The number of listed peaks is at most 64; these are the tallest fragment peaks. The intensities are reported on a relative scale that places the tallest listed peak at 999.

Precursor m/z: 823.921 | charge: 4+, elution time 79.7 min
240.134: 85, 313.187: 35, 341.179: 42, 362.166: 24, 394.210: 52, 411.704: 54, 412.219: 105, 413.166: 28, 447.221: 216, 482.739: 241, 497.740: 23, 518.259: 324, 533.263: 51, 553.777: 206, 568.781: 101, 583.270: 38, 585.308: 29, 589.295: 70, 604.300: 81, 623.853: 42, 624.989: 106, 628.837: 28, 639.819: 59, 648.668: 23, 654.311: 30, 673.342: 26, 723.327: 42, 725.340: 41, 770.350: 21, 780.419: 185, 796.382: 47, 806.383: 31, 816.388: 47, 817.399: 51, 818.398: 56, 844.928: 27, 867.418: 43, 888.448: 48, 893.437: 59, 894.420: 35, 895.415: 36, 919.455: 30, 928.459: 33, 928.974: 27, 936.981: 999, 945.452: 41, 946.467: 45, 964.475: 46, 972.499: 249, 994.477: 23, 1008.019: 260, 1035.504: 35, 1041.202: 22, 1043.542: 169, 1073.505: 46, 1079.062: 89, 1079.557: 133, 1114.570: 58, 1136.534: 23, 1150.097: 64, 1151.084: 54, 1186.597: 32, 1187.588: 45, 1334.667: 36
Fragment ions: y5²⁺ = 313.187 | y11²⁺ = 623.853 | y14²⁺ = 780.419 | y15²⁺ = 844.928 | y16²⁺ = 888.448 | y17²⁺ = 936.981 | y17³⁺ = 624.989 | y18²⁺ = 972.499 | y18³⁺ = 648.668 | y19²⁺ = 1008.019 | y20²⁺ = 1043.542 | y21²⁺ = 1079.062 | y22²⁺ = 1114.570 | y23²⁺ = 1150.097 | b4 = 341.179 | b5 = 412.219 | b10 = 895.415 | b11 = 994.477 | y17-NH3²⁺ = 928.459 | b5-H2O = 394.210 | a10 = 867.418 | internal-APA = 240.134 | internal-PAED = 413.166 | internal-PAEDAV = 583.270 | y21²⁺ 13C = 1079.557
Proposed peptide: TAPAAPAEDAVAAAAAAPSEPSEPSRPSPQPKPR
Confidence: 90%
Lower-ranked matches: none
PTMs: none
Chemical formula: C141H226N42O49
Calculated monoisotopic mass: 3291.6484 Da
Matched intensity: 55%
Bonds covered: 15 of 33
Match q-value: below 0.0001
Protein: Pleckstrin homology-like domain family A member 2 (PHLDA2, Q53GA4)
Neutral mass: 3291.655 Da

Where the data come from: Species listed for the study: Homo sapiens and Mus musculus. The sample was digested using trypsin. The instrument was Q Exactive.